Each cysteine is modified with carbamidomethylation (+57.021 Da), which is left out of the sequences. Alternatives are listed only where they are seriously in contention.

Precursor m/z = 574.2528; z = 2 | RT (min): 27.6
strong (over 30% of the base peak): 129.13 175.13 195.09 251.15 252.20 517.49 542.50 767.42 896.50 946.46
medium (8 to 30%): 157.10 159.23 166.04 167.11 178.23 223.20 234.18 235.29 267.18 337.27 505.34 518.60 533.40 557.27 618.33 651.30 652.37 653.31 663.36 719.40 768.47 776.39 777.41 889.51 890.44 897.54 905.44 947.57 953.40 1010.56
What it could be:
1. HGGITNM(ox)MDR (55%)
2. HGGITNMM(ox)DR (35%)
Matched peaks, assuming the first: y_1-H2O at 157.10; y_1 at 175.13; b_2 at 195.09; b_3-H2O at 234.18; a_4 at 337.27; y_7 at 896.50; y_7 M+1 at 897.54; y_8 at 953.40; y_9 at 1010.56

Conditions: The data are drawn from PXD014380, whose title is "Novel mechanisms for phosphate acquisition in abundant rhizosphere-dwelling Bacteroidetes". Source species: Flavobacterium sp. 316. Recorded for this sample: strain: DSM2064 (UW101); treatment: phosphate replete; dose: 1.4 mM KH2PO4; medium: Minimal A medium with glucose. Digest: trypsin. Which instrument? Orbitrap Fusion ETD. Fragment masses are of low resolution, good to about 0.5 m/z.